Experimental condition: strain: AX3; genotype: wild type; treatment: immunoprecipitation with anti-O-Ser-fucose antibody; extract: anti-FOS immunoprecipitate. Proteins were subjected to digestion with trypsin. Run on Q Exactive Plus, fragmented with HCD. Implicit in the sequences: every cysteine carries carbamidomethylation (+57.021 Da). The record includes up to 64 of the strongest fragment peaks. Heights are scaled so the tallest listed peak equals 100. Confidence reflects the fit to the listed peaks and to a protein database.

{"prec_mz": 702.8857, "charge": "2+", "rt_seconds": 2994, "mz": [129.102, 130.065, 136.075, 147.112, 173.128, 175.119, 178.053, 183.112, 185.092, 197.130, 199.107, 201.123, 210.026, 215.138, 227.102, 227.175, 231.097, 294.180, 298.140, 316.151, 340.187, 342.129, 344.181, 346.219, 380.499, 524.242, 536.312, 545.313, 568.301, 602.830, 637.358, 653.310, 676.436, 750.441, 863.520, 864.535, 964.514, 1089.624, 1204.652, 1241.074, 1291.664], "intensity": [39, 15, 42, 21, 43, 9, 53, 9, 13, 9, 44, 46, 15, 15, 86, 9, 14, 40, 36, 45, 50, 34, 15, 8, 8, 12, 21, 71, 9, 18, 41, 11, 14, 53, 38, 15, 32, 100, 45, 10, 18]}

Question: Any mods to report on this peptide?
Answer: No.

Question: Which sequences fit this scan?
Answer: ISDPELITEIFK
ID confidence: 0.99
Runners-up: n/a

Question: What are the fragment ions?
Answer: 129.10 (y1-H2O), 147.11 (y1), 173.13 (a2), 183.11 (b2-H2O), 197.13 (IT-H2O internal), 199.11 (PE-CO internal), 201.12 (b2), 215.14 (IT internal), 227.10 (PE internal), 227.18 (LI internal), 231.10 (TE internal), 294.18 (y2), 298.14 (b3-H2O), 316.15 (b3), 340.19 (PEL internal), 342.13 (DPE internal), 344.18 (ITE internal), 524.24 (b5-H2O), 536.31 (y4), 545.31 (y9 2+), 602.83 (y10 2+), 637.36 (y5), 750.44 (y6), 863.52 (y7), 1089.62 (y9), 1204.65 (y10), 1291.66 (y11)

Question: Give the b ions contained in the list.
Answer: b2 and b3.

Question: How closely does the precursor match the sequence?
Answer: By calculation the m/z is 702.8847, which means an error of +1.5 ppm.

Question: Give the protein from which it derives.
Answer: 26S proteasome non-ATPase regulatory subunit 2 (psmD2, Q54BC6), residues 282 to 293.

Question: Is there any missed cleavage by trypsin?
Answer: Missed sites: 0.